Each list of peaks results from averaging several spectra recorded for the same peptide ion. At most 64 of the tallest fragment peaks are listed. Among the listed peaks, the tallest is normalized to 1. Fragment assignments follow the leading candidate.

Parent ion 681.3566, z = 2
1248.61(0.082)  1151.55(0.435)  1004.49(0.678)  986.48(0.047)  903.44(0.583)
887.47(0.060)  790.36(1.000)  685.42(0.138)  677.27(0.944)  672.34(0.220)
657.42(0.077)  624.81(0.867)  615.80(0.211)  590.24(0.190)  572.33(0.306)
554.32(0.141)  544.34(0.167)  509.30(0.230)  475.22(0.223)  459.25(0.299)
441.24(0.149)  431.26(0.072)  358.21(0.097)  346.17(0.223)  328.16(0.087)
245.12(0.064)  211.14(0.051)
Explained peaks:
  475.22 y4
  590.24 y5 +D
  677.27 y6 +S
  790.36 y7 +L
  903.44 y8 +L
  1004.49 y9 +T
  1151.55 y10 +F
  1248.61 y11 +P
  624.81 y11(2+)
  211.14 b2 +LP
  358.21 b3 +F
  459.25 b4 +T
  572.33 b5 +L
  685.42 b6 +L
  887.47 b8 +SD
  986.48 y9-H2O
  615.80 y11-H2O(2+)
  441.24 b4-H2O
  554.32 b5-H2O
  431.26 a4
  544.34 a5
  657.42 a6
  672.34 prec-H2O(2+)
  245.12 int. PF
  328.16 int. PFT-H2O
  346.17 int. PFT
Best match: LPFTLLSDEGNR (prob. 99%)
PTMs: none; Calculated monoisotopic mass: 1360.6987 Da; Cleavages seen: 8 of 11; Stretches of unproven order: E9-R12

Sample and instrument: Sampled organism(s): Zea mays. Fragmented using CID.